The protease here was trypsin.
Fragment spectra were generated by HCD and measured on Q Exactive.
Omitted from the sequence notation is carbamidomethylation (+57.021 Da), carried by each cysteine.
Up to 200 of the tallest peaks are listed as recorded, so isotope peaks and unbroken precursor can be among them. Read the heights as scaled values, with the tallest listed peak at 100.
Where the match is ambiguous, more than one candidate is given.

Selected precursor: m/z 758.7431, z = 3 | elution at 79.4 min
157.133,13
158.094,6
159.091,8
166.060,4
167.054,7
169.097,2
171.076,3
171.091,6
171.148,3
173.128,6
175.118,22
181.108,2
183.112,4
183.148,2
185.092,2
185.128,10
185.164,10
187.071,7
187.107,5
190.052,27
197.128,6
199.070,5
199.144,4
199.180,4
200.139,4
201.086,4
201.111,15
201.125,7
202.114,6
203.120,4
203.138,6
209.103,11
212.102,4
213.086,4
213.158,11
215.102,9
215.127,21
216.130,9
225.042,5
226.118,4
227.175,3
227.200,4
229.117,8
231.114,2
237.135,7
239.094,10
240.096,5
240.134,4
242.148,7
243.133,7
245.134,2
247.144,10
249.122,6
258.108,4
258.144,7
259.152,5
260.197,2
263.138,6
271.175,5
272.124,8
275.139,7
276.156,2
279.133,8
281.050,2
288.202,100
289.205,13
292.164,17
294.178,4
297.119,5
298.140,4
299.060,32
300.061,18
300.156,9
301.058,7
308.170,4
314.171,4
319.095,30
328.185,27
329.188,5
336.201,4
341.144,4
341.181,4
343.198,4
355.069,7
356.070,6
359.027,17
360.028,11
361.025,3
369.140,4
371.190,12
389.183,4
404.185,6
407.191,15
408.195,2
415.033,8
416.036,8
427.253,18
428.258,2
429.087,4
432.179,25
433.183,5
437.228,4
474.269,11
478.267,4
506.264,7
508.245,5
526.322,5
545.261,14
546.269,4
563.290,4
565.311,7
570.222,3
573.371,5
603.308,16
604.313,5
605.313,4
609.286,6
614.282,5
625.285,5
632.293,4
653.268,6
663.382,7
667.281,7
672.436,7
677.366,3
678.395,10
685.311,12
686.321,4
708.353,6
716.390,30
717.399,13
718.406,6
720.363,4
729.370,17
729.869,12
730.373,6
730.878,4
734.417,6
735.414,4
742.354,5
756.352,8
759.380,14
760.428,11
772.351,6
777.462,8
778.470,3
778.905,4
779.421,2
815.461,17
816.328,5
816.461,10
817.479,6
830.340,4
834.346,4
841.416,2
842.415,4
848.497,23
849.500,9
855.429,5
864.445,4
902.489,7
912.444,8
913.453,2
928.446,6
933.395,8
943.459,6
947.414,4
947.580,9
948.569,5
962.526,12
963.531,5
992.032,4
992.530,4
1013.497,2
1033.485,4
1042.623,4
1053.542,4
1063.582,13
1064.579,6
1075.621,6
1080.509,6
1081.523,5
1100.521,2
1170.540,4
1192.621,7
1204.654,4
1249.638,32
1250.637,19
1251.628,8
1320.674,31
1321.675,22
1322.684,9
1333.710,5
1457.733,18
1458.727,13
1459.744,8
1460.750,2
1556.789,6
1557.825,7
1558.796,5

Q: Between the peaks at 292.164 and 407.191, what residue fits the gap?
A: Peak-to-peak difference 115.027; matches aspartate (D), residue mass 115.027.

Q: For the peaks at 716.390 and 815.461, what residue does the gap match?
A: The match is valine (V): gap 99.071, residue mass 99.068.

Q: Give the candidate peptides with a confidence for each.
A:
1. YKDVIVVHAGETFVLEADIR 99%

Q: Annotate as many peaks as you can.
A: 158.094 y(1)-NH3+ | 175.118 y(1)+ | 240.096 internal-AGE-H2O | 258.108 internal-AGE | 271.175 y(2)-NH3+ | 275.139 b(2)-NH3+ | 288.202 y(2)+ | 289.205 y(2)+ isotope | 292.164 b(2)+ | 300.156 internal-ADI | 308.170 internal-VHA | 314.171 internal-LEA | 328.185 internal-DVI | 329.188 internal-DVI isotope | 336.201 internal-VVH | 343.198 internal-KDV | 389.183 b(3)-H2O+ | 407.191 b(3)+ | 408.195 b(3)+ isotope | 427.253 internal-DVIV | 428.258 internal-DVIV isotope | 474.269 y(4)+ | 478.267 a(4)+ | 506.264 b(4)+ | 603.308 y(5)+ | 604.313 y(5)+ isotope | 605.313 y(5)+ 2nd isotope | 716.390 y(6)+ | 717.399 y(6)+ isotope | 718.406 y(6)+ 2nd isotope | 720.363 y(13)-H2O++ | 729.370 y(13)++ | 729.869 y(13)++ isotope | 730.373 y(13)++ 2nd isotope | 730.878 y(13)++ 3rd isotope | 778.905 y(14)++ | 815.461 y(7)+ | 816.461 y(7)+ isotope | 817.479 b(7)+ | 962.526 y(8)+ | 963.531 y(8)+ isotope | 992.032 y(18)++ | 992.530 y(18)++ isotope | 1063.582 y(9)+ | 1064.579 y(9)+ isotope | 1192.621 y(10)+ | 1249.638 y(11)+ | 1250.637 y(11)+ isotope | 1320.674 y(12)+ | 1321.675 y(12)+ isotope | 1322.684 y(12)+ 2nd isotope | 1457.733 y(13)+ | 1458.727 y(13)+ isotope | 1556.789 y(14)+

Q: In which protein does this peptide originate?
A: Titin (A0A480SN35), residues 19488 to 19507 (shared; other genes: 19).

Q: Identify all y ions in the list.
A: y1, y2, y4, y5, y6, y7, y8, y9, y10, y11, y12, y13, y14 and y18.

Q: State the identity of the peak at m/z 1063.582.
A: It is y(9)+ at m/z 1063.582: the last 9 residues (TFVLEADIR), charge 1+.

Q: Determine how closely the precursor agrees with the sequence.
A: Theoretical m/z 758.7425; mass error +0.8 ppm.